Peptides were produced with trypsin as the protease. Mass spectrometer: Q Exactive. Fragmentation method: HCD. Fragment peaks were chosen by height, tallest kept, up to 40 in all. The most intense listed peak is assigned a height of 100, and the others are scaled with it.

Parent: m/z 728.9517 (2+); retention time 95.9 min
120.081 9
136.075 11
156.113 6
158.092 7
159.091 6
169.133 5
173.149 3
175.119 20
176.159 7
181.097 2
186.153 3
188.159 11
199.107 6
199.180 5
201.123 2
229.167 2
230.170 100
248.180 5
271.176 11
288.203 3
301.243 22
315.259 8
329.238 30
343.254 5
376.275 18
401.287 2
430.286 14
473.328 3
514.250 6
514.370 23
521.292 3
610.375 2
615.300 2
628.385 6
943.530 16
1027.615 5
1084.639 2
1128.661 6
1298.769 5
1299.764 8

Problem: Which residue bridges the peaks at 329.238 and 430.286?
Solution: Gap 101.048: threonine (T), residue mass 101.048.

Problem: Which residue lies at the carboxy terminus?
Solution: Arginine, symbol R.

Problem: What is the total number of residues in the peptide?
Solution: 11 residues.

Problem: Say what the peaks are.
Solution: 175.119 = y1 +R; 288.203 = y2 +I; 401.287 = y3 +I; 514.370 = y4 +I; 1027.615 = y9; 1128.661 = y10 +T; 329.238 = b1 +[TMT6plex]-V; 430.286 = b2 +T; 628.385 = b4 +PT; 943.530 = b7 +VTD; 158.092 = y1-NH3; 271.176 = y2-NH3; 610.375 = b4-H2O; 301.243 = a1; 181.097 = TP-H2O internal; 199.107 = TP internal; 201.123 = TV internal; 514.250 = PTVTD internal; 230.170 = tag ion

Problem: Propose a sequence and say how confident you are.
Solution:
1. [TMT6plex]-VTPTVTDIIIR | 0.99